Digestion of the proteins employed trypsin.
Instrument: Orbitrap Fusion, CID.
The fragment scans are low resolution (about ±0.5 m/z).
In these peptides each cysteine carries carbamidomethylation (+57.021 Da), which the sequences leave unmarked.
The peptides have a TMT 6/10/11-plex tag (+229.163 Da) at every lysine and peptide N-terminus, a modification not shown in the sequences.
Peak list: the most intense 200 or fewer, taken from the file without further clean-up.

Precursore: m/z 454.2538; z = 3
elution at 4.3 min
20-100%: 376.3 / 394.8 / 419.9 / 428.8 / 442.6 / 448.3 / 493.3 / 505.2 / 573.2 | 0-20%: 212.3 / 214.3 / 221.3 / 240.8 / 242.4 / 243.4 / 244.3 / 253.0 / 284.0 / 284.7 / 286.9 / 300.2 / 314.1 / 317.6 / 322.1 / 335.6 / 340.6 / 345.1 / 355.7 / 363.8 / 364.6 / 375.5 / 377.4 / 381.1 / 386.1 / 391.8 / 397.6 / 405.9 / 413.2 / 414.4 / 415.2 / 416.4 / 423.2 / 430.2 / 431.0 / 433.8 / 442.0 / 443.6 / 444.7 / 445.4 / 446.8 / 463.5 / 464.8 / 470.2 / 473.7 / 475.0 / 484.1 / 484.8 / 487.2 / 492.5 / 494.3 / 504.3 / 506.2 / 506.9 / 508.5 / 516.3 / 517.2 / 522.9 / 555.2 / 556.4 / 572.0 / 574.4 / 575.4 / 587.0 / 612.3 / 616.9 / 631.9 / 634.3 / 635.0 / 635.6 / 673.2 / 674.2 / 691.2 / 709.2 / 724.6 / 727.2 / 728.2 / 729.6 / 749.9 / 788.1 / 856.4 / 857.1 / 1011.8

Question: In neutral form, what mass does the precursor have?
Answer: 1359.740 Da; that is (m/z − 1.00728) times 3.

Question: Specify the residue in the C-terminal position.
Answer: Lysine, written K.

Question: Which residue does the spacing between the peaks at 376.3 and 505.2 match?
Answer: Measured gap 128.9 versus residue mass 129.0: a match to glutamate (E).

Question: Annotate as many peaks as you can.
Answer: y3++ (317.6), y1 (376.3), y1 M+1 (377.4), y5++ (394.8), y6-H2O++ (414.4), b8-H2O++ (419.9), y6++ (423.2), b8++ (428.8), p-H2O+++ (448.3), b9-H2O++ (484.1), b9++ (493.3), y2 (505.2), y2 M+1 (506.2), b4 (516.3), b4 M+1 (517.2), b5 (573.2), b5 M+1 (574.4), y3 (634.3), b7 (727.2), b7 M+1 (728.2), b8 (856.4)

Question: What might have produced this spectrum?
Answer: AGGTGPGEEK [near certain, 99%]

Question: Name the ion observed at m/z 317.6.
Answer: Assignment for m/z 317.6: y3++, i.e. the last 3 residues (EEK), charge 2+.

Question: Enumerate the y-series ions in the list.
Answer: y1, y2, y3, y5 and y6.